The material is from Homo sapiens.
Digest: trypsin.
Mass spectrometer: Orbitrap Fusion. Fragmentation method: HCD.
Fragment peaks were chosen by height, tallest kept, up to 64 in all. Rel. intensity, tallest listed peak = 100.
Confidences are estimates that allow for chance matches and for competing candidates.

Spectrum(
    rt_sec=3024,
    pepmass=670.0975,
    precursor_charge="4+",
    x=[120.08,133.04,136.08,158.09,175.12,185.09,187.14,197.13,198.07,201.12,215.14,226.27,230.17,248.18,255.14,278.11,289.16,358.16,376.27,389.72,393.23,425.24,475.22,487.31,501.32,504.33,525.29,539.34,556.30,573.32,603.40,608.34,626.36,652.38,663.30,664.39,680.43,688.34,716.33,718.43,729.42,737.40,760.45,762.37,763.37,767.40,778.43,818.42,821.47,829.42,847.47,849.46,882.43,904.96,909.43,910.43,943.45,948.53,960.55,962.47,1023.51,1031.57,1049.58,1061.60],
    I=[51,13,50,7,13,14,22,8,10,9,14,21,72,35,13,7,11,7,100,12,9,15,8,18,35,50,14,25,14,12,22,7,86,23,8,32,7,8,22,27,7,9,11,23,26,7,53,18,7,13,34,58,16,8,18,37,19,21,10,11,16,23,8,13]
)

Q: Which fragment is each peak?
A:
376.27  y1
539.34  y2
626.36  y3
818.42  y12 2+
393.23  b1
556.30  b2
716.33  b3
829.42  b4
943.45  b5
904.96  b13 2+
962.47  b14 2+
737.40  y4-NH3
688.34  a3
652.38  int(PLRDGI)
133.04  C(cam) immonium
136.08  Y immonium
230.17  whole tag

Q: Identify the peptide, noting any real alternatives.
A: [TMT6plex]-YYC[Carbamidomethyl]LNVPLRDGIDDQSYK[TMT6plex]
Conf.: 0.99
Other possibilities: none found

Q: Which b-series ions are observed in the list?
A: b1, b2, b3, b4, b5, b13 and b14.

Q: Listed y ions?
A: y1, y2, y3 and y12.

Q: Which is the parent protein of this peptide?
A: Histone deacetylase 3 (HDAC3, O15379), residues 216 to 233.

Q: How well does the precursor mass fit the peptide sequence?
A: We calculate m/z 670.0979, so the error is -0.5 ppm.